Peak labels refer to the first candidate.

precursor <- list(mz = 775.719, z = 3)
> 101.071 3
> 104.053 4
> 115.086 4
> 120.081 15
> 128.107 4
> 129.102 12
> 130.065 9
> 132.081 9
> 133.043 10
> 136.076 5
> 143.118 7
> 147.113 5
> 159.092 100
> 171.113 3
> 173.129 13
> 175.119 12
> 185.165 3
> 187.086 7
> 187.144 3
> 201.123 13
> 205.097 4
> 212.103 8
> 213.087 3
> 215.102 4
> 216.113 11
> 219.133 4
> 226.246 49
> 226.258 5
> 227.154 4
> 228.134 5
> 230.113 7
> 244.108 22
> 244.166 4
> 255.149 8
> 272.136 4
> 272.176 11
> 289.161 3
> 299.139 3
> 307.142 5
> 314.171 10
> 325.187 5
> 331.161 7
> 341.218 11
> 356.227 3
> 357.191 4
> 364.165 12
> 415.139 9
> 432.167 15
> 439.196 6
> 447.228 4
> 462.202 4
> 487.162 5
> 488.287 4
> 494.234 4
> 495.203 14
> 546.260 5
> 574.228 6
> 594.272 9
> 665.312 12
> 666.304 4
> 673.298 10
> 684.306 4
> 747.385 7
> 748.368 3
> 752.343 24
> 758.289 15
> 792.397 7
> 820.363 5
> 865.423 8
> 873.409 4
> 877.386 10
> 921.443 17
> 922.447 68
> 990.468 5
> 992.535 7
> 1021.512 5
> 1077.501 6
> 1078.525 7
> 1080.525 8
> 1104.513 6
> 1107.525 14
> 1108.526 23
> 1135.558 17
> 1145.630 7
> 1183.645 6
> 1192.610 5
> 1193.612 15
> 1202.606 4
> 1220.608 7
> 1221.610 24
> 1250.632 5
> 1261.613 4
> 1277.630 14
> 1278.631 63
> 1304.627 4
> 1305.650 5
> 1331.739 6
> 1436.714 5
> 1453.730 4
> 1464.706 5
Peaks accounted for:
  922.447 y9
  752.343 y7
  1135.558 y12
  120.081 imm. F
  495.203 y4
  201.123 b2
  173.129 a2
  364.165 y3
  665.312 y6
  129.102 y1-H2O
  133.043 imm. C(cam)
  594.272 y5
  865.423 y8
  1078.525 y11
  574.228 internal PGSTC[Carbamidomethyl]A
  1077.501 b11
  147.113 y1
  1021.512 y10
  228.134 internal GLG
  307.142 y2
  1305.650 y14
  104.053 imm. M
  1304.627 b14
  873.409 b9
Peptide candidates:
1. VTPGSTC[Carbamidomethyl]AVFGLGGVGLSAVMGC[Carbamidomethyl]K (confidence 0.99)
Mods: carbamidomethylation on C7 and carbamidomethylation on C23
Molecular formula: C99H165N27O31S3
Theoretical neutral mass: 2324.1327 Da
Explained intensity: 28%
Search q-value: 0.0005

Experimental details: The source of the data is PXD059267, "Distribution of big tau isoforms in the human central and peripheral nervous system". The sample analysed here came from Homo sapiens. The protease used was trypsin. These are HCD spectra acquired on Orbitrap Exploris 480.